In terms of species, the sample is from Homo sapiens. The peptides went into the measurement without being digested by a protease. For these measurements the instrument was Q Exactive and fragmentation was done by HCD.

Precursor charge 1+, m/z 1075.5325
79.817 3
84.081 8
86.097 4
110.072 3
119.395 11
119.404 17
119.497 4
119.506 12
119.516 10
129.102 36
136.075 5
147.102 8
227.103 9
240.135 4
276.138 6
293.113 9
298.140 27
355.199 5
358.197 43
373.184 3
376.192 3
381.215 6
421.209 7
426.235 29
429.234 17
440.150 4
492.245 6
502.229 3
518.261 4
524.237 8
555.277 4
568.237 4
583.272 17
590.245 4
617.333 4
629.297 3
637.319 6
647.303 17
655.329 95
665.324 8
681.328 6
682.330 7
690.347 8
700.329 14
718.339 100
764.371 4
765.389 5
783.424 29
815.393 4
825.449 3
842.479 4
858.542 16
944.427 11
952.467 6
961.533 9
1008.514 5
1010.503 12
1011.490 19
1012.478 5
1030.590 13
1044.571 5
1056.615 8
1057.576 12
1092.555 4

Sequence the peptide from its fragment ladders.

Precursor m/z 1075.5325, charge 1+, neutral mass 1074.525 Da.

y ladder (C-terminus first), start = water + proton (19.018):
y? 358.197: +339.179 = a stretch of undetermined residues
y? 429.234: +71.037 = A
y? 655.329: +226.095 = a gap that fits E + P (order open)
y? 783.424: +128.095 = K
Delta (MH+ - last y): 292.11 = a gap that fits E + Y (order open)

b-ion series, N-terminus onward, starting at 1.007 (a proton):
b2 293.113: +292.106 = a gap that fits E + Y (order open)
b3 421.209: +128.096 = K
b4 518.261: +97.052 = P
b5 647.303: +129.042 = E
b6 718.339: +71.036 = A
b7 815.393: +97.054 = P
b8 944.427: +129.034 = E
From the final b ion to the whole peptide (MH+ minus water): 113.09 = L/I

Partial sequence: [292.106]KPEAPEL. I and L are not distinguished.

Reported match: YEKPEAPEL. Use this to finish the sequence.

YE weighs 292.106, for the gap of 292.106.
The whole peptide comes to 1074.523 Da, against 1074.525 measured.

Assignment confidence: confident, 99%
Fragment ions:
718.339  b_6
655.329  y_6
358.197  y_3
426.235  int(KPEA)
783.424  y_7
298.140  int(PEA)
429.234  y_4
647.303  b_5
700.329  b_6-H2O
944.427  b_8
293.113  b_2
227.103  int(PE)
690.347  a_6
84.081  imm. K-NH3
524.237  int(PEAPE)
421.209  b_3
637.319  y_6-H2O
136.075  imm. Y
355.199  int(EKP)
815.393  b_7
86.097  imm. L/I
518.261  b_4
629.297  b_5-H2O